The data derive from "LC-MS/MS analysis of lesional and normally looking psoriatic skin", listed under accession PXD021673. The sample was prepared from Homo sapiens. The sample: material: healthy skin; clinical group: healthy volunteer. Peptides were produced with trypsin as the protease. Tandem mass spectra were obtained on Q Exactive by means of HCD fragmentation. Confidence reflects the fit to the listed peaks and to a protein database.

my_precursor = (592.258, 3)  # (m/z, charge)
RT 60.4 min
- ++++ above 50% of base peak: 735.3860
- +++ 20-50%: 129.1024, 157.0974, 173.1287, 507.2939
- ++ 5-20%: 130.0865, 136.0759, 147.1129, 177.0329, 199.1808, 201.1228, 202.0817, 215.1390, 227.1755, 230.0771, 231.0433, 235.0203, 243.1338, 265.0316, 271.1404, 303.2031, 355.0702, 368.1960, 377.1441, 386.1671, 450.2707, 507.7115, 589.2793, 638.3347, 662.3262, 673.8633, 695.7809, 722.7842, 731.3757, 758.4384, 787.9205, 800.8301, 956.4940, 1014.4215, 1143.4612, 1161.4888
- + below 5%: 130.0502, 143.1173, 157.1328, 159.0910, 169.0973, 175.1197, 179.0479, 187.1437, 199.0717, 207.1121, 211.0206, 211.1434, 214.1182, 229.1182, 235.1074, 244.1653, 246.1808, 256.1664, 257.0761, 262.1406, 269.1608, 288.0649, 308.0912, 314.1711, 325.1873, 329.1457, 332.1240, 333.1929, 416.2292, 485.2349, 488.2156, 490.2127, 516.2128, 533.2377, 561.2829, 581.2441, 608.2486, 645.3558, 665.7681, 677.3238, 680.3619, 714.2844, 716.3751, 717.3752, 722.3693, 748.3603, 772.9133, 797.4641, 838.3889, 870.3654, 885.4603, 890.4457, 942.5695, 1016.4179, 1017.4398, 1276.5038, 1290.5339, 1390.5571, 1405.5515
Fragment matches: 147.1129 y1 | 246.1808 y2 | 303.2031 y3 | 450.2707 y4 | 507.2939 y5 | 638.3347 y6 | 735.3860 y7 | 368.1960 y7++ | 1143.4612 y8 | 1290.5339 y9 | 1405.5515 y10 | 157.0974 b2 | 256.1664 b3 | 485.2349 b5 | 130.0865 y1-NH3 | 800.8301 y12-H2O++ | 129.1024 a2 | 202.0817 internal ND-CO | 214.1182 internal VN | 230.0771 internal ND | 271.1404 internal GVN | 329.1457 internal VND | 377.1441 internal NDF | 386.1671 internal GVND | 490.2127 internal PMGFG | 589.2793 internal PMGFGV
Top hit: VGVNDFC[Glutathione]PMGFGVK 90%
Elemental formula: C76H115N19O24S3
Share of listed intensity explained: 50%
Bonds covered: 12 of 13
Source protein: Biglycan (BGN, P21810)
Species: Homo sapiens